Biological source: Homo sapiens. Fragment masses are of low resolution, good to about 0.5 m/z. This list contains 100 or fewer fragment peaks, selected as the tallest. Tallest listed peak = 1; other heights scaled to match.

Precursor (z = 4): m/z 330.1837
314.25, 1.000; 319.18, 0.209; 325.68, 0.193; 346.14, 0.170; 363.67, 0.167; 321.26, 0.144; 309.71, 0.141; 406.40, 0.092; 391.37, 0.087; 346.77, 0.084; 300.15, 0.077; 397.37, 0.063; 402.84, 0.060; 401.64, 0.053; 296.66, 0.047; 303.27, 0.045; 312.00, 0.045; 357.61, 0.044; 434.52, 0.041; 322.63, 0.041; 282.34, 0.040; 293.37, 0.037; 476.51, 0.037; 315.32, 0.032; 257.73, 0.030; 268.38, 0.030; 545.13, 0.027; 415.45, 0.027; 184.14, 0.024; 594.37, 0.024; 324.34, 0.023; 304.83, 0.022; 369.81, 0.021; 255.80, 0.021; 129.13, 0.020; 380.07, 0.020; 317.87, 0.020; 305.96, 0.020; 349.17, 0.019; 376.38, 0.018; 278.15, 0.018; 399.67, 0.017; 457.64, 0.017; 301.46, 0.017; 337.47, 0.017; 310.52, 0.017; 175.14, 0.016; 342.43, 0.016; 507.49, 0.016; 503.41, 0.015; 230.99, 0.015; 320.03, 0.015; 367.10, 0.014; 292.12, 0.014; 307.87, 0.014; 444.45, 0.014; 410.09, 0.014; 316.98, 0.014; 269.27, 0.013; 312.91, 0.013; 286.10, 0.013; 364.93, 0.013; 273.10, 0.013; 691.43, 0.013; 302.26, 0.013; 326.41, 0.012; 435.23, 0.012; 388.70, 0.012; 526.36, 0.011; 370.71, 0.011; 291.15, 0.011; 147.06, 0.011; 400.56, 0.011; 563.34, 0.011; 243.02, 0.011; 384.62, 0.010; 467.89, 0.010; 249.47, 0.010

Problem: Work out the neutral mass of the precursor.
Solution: Result 1316.706 Da; calc: (m/z − 1.00728) × 4.

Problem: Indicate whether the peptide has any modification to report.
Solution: Yes, specifically oxidation on M4.

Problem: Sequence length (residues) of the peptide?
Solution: The peptide is 11 residues long.

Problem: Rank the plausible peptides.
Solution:
* TKHM[Oxidation]LPSGFRK - 99%

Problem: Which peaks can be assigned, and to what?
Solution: y1-H2O (129.13), y2 (303.27), b5²⁺ (314.25), p-H2O⁴⁺ (325.68), y6²⁺ (346.14), y9³⁺ (363.67), b10³⁺ (391.37), y7²⁺ (402.84), b7²⁺ or y10³⁺ (406.40), y8²⁺ (476.51), y5 (594.37)

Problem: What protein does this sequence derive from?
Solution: Large ribosomal subunit protein eL32 (RPL32, P62910), residues 66 to 76.